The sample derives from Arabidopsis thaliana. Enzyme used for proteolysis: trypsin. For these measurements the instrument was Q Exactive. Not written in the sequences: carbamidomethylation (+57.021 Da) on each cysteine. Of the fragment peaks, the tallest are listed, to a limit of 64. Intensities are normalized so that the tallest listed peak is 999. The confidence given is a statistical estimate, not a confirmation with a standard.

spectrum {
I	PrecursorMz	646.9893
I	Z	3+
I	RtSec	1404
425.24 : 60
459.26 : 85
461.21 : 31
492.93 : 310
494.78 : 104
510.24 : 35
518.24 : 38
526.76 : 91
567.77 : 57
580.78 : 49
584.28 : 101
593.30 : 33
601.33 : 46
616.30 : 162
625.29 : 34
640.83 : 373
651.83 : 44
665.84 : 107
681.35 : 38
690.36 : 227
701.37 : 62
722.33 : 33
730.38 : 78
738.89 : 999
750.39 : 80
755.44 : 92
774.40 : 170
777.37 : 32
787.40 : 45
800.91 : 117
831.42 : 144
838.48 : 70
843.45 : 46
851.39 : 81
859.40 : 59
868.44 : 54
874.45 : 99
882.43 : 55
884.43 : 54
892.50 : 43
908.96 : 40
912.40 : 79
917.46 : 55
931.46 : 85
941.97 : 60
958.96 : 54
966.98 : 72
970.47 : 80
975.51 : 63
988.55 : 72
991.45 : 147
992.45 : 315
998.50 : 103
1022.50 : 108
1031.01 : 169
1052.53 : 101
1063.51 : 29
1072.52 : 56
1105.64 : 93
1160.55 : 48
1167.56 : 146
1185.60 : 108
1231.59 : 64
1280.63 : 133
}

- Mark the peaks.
  738.89 y13++; 640.83 y11++; 690.36 y12++; 774.40 y14++; 1167.56 y10; 1280.63 y11; 1052.53 y9; 584.28 y10++; 755.44 y7; 526.76 y9++; 730.38 y13-NH3++; 884.43 y16++; 892.50 y8; 681.35 y12-H2O++; 722.33 internal PVLDCH

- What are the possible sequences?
  1. GNGYAPVLDCHTSHIAVK	very high

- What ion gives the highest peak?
  The peak at m/z 738.89 is assigned to y13++, which represents the last 13 residues (PVLDCHTSHIAVK), charge 2+.

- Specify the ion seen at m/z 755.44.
  The ion y7 gives the peak at m/z 755.44; it corresponds to the last 7 residues (TSHIAVK), charge 1+.

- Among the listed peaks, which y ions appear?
  y7, y8, y9, y10, y11, y12, y13, y14 and y16.

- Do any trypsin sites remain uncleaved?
  Zero.